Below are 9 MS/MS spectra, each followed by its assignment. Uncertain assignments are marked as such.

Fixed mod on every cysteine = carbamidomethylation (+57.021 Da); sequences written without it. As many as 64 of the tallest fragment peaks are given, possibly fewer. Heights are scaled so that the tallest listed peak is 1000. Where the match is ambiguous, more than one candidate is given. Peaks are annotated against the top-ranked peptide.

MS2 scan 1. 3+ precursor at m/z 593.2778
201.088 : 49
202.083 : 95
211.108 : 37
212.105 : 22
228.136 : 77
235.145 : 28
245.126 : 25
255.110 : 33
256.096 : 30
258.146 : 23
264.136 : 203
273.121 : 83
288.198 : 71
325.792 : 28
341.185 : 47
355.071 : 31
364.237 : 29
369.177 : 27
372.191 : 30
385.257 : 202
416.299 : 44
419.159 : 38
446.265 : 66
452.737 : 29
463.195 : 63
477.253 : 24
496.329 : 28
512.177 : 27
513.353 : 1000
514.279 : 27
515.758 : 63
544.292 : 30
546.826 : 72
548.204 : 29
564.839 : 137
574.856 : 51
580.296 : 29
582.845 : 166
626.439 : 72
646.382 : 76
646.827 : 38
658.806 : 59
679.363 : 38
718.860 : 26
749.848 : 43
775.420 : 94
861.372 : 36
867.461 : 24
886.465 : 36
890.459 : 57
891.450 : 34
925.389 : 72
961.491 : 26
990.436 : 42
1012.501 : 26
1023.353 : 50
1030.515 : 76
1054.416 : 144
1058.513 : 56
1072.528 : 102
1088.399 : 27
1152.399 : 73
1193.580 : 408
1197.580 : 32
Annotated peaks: 513.35 y4; 1054.42 b9-H3PO4; 1152.40 b9; 626.44 y5; 925.39 b8-H3PO4; 463.20 b8-H3PO4++; 658.81 y11-H3PO4++; 1023.35 b8; 416.30 y3; 364.24 b3; 496.33 y4-NH3; 1088.40 b9-CH4SO; 512.18 b8++
Candidates:
1. LLHM[Oxidation]DS[Phospho]DDEIPIRK (90%)

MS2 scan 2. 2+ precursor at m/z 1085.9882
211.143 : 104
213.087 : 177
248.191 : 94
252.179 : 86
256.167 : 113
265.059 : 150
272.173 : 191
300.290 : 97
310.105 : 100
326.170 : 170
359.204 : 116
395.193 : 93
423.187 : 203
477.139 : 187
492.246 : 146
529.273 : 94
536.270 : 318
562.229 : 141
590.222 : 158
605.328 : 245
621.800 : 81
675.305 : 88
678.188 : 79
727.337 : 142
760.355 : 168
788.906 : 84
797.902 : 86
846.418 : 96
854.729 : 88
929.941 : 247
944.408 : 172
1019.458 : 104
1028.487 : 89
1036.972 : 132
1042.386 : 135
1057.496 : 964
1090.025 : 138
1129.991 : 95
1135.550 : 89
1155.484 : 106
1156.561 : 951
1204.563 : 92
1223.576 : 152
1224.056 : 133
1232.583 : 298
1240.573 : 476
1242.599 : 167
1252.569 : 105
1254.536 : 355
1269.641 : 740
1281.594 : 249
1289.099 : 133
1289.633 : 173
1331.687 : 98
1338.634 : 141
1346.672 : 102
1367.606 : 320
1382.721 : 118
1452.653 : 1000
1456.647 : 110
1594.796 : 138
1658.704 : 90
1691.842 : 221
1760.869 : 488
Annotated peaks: 1057.50 y10-H3PO4; 1156.56 y11-H3PO4; 1269.64 y12-H3PO4; 1254.54 y11; 929.94 y17-H3PO4++; 272.17 y2; 477.14 int(PS[Phospho]PD); 944.41 y9-H3PO4; 326.17 int(PDI); 760.36 y7; 590.22 int(PS[Phospho]PDI); 1594.80 y15-H3PO4; 1042.39 y9; 1382.72 y13-H3PO4; 359.20 y3; 675.31 y12-H2O++; 797.90 y15-H3PO4++
Candidates:
1. LTPS[Phospho]PDIIVLS[Phospho]DNEASSPR (75%)
2. LT[Phospho]PSPDIIVLS[Phospho]DNEASSPR (15%)
3. LTPS[Phospho]PDIIVLSDNEAS[Phospho]SPR (5%)

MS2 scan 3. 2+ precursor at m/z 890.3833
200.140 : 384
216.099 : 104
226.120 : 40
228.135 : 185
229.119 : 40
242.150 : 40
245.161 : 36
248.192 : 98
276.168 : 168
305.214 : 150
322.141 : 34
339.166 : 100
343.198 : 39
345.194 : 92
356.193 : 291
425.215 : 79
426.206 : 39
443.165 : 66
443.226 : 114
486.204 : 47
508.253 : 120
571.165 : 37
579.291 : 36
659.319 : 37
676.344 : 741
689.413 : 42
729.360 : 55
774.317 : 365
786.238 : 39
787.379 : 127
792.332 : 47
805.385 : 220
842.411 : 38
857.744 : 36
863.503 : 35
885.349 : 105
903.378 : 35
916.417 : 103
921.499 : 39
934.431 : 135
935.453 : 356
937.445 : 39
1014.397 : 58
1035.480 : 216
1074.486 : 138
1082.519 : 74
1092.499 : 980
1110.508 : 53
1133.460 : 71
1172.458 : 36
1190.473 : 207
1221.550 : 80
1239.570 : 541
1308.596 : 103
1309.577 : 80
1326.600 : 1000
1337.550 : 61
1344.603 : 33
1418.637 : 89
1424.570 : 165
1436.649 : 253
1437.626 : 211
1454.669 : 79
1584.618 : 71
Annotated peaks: 1326.60 y12-H3PO4; 1092.50 y10-H3PO4; 676.34 y6-H3PO4; 1239.57 y11-H3PO4; 200.14 a2; 774.32 y6; 356.19 b3; 805.39 y7-H3PO4; 1035.48 y9-H3PO4; 1190.47 y10; 228.14 b2; 276.17 y2; 1424.57 y12; 934.43 y8-H3PO4; 508.25 y4-H3PO4; 443.23 b4; 885.35 y7-H2O; 216.10 int(QS); 339.17 b3-NH3; 345.19 y3-H3PO4; 1454.67 y13-H3PO4; 425.22 b4-H2O; 1133.46 y9; 443.17 y3; 1337.55 y11; 1014.40 y8-H2O; 242.15 int(LQ); 426.21 b4-NH3; 1172.46 y10-H2O; 579.29 y5-H3PO4; 903.38 y7
Candidates:
1. NLQSFGTEEPAYS[Phospho]TR (95%)

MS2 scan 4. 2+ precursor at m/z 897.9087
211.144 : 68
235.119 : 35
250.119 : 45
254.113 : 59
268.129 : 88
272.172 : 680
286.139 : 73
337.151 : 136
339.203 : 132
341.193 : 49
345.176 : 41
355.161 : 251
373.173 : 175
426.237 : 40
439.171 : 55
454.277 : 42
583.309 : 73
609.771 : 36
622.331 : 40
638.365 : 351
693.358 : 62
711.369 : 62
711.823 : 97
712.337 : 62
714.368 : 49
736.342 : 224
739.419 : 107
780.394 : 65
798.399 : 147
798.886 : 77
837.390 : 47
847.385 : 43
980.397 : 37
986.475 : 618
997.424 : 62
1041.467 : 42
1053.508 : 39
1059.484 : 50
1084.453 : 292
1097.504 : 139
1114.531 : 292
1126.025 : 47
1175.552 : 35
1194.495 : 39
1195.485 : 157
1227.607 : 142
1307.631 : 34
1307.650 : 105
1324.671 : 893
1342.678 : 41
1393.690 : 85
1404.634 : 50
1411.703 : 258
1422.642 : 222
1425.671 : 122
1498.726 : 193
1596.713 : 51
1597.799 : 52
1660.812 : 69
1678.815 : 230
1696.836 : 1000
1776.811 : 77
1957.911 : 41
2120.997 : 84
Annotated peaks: 1324.67 y12-H3PO4; 272.17 y2; 986.48 y9-H3PO4; 638.37 y6-H3PO4; 1114.53 y10-H3PO4; 1084.45 y9; 1411.70 y13-H3PO4; 355.16 b4-H2O; 736.34 y6; 1422.64 y12; 1498.73 y14-H3PO4; 373.17 b4; 1195.49 y10-NH3; 798.40 b8; 1227.61 y11-H3PO4; 339.20 int(PLQ); 1425.67 b14-H3PO4; 739.42 y7-H3PO4; 711.82 y12++; 268.13 b3-H2O; 286.14 b3; 583.31 b6; 211.14 int(PL); 780.39 b8-H2O; 693.36 b7-H2O; 711.37 b7; 997.42 y8; 439.17 y3; 1596.71 y14; 1404.63 y12-H2O; 1059.48 b10; 341.19 y3-H3PO4; 837.39 y7; 847.39 y15++; 454.28 y4-H3PO4; 1041.47 b10-H2O; 345.18 a4; 426.24 int(SPLQ); 1194.50 y10-H2O; 980.40 y8-NH3
Candidates:
1. TPSSPLQSCTPSLS[Phospho]PR (99%)

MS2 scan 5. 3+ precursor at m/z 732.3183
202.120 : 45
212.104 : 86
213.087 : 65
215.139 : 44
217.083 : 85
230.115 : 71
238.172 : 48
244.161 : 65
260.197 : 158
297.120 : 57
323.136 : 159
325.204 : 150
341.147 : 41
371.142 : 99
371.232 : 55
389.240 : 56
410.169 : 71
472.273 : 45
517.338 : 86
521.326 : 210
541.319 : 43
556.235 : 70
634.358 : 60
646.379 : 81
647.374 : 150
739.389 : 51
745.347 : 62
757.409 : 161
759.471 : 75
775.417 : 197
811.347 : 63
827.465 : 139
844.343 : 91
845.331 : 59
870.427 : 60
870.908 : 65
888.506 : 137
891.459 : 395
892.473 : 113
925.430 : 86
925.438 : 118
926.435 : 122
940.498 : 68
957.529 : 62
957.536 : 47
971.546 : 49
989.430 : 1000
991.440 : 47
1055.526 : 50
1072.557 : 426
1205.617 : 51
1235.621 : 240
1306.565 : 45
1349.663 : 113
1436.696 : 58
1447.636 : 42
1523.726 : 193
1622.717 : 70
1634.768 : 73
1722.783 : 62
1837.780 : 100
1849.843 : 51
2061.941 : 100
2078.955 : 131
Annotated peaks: 1072.56 y9-H3PO4; 1235.62 y10-H3PO4; 1523.73 y13-H3PO4; 260.20 y2; 888.51 y7; 1349.66 y11-H3PO4; 1837.78 y15; 844.34 b8-H2O; 517.34 y4; 212.10 b2-H2O; 646.38 y5; 230.12 b2; 556.24 b5-H2O; 213.09 b2-NH3; 957.53 y8-H3PO4; 845.33 b8-NH3; 1436.70 y12-H3PO4; 389.24 y3; 371.23 y3-H2O; 202.12 a2; 1447.64 y11; 341.15 b3-NH3
Candidates:
1. QTQSESSNYDS[Phospho]ELEKEIK (98%)

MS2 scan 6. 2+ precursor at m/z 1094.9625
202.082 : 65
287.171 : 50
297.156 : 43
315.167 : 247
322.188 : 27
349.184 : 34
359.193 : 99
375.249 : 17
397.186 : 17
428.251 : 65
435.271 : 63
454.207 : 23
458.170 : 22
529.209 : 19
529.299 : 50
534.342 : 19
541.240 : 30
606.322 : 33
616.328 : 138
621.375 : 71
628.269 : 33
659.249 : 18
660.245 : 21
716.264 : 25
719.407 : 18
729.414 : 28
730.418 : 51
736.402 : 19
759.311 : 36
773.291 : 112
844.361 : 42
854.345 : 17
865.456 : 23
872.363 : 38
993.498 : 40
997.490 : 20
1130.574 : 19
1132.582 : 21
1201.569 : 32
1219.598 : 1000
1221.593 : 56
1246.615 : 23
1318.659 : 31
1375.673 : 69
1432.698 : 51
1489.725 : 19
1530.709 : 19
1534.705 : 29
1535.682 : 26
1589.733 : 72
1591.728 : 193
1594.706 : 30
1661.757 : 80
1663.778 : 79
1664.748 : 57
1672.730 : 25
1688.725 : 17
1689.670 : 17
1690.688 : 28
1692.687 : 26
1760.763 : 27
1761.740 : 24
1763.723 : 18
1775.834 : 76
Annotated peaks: 1219.60 y10; 773.29 b10-H3PO4; 621.38 y5; 1375.67 y12; 202.08 int(GGS); 435.27 y3; 1432.70 y13; 993.50 y8; 872.36 b11-H3PO4; 1201.57 y10-H2O; 1318.66 y11; 322.19 y2; 716.26 b9-H3PO4; 865.46 y7; 458.17 b5-H3PO4; 1489.73 y14; 534.34 y4; 736.40 y6; 659.25 b8-H3PO4
Candidates:
1. [Acetyl]-AMSS[Phospho]GGSGGGVPEQEDSVLFR (45%)
2. [Acetyl]-AMSSGGS[Phospho]GGGVPEQEDSVLFR (30%)
3. [Acetyl]-AMS[Phospho]SGGSGGGVPEQEDSVLFR (20%)

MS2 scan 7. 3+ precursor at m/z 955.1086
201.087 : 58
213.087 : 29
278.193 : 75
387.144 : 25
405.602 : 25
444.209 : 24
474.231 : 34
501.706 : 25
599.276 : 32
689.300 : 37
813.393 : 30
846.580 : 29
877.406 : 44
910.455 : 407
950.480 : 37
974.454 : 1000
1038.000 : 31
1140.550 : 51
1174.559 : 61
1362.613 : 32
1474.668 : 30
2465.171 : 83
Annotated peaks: 974.45 y8; 910.46 y8-CH4SO; 1174.56 y10; 877.41 y7; 950.48 b9-H3PO4; 1474.67 b13; 444.21 int(TDIN)
Candidates:
1. LSYPPHSVS[Phospho]PTDINTSLPPM[Oxidation]SSFHR (40%)
2. LSYPPHS[Phospho]VSPTDINTSLPPM[Oxidation]SSFHR (10%)
3. LS[Phospho]YPPHSVSPTDINTSLPPM[Oxidation]SSFHR (5%)

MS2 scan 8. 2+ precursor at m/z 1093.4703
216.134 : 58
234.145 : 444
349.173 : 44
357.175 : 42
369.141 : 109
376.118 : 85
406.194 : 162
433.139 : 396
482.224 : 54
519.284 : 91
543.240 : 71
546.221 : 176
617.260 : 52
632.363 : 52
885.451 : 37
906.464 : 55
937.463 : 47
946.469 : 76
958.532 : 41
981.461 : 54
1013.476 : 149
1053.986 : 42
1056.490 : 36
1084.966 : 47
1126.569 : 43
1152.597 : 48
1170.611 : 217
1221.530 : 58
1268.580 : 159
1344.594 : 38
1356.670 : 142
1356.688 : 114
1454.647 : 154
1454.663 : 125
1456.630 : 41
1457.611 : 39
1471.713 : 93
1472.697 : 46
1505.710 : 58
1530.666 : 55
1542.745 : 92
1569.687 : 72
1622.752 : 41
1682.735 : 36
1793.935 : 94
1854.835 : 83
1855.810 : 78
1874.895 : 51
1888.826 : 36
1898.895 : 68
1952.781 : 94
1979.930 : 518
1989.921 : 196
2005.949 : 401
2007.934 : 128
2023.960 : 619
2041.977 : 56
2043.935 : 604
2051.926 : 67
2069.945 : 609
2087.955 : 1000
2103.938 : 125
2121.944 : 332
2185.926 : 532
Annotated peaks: 2185.93 precursor; 234.15 y2; 433.14 b4; 1170.61 y11-H3PO4; 546.22 b5; 406.19 y4; 1268.58 y11; 1454.65 y13; 1356.67 y13-H3PO4; 369.14 b4-CH4SO; 1952.78 b18; 1471.71 y14-H3PO4; 1542.75 y15-H3PO4; 519.28 y5; 376.12 b3; 1854.84 b18-H3PO4; 1569.69 y14; 1898.90 y19-H3PO4; 216.13 y2-H2O; 482.22 b5-CH4SO; 632.36 y6; 617.26 b6; 1084.97 precursor-NH3++; 349.17 y3; 357.18 int(EGGL); 958.53 y9-H3PO4; 885.45 y18-H3PO4++
Candidates:
1. [Acetyl]-M[Oxidation]EGGLADGEPDRTS[Phospho]LLGDSK (75%)
2. [Acetyl]-M[Oxidation]EGGLADGEPDRT[Phospho]SLLGDSK (25%)

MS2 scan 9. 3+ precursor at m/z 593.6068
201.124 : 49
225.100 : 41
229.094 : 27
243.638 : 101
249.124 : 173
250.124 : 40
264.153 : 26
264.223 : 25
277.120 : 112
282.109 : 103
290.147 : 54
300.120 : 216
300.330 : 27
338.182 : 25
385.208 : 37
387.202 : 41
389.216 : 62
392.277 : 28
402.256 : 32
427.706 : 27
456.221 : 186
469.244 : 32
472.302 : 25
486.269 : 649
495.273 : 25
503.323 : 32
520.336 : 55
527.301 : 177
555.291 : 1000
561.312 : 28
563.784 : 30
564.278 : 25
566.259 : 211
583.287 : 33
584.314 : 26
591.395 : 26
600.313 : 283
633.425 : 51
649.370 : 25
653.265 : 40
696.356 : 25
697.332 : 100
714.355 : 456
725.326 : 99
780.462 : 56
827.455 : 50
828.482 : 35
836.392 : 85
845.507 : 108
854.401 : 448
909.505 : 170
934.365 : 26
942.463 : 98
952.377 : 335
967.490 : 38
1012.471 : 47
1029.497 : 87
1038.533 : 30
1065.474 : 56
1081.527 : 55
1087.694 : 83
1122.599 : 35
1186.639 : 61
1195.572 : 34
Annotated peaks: 555.29 b5-H3PO4; 486.27 y4; 714.36 y6; 854.40 b8-H3PO4; 952.38 b8; 600.31 y5; 300.12 int(PSD); 456.22 b4-H3PO4; 282.11 int(PSD-H2O); 243.64 y4++; 697.33 y6-NH3; 942.46 y8; 1029.50 y9; 389.22 y3; 1065.47 b9; 1081.53 b10-H3PO4; 290.15 y2; 1012.47 y9-NH3; 387.20 b3; 653.27 b5; 967.49 b9-H3PO4; 1195.57 b11-H3PO4; 583.29 y5-NH3; 469.24 y4-NH3; 563.78 y10++; 229.09 int(NN); 427.71 b8-H3PO4++; 934.37 b8-H2O; 696.36 y6-H2O
Candidates:
1. RTES[Phospho]VPSDINNPVDR (95%)

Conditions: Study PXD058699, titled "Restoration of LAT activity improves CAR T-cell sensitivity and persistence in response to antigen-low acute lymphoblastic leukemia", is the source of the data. In terms of species, the sample is from Homo sapiens. Enzyme used for proteolysis: trypsin. Run on Q Exactive HF-X. Multiply charged fragments may be listed at their singly charged m/z, since the data were charge-deconvoluted.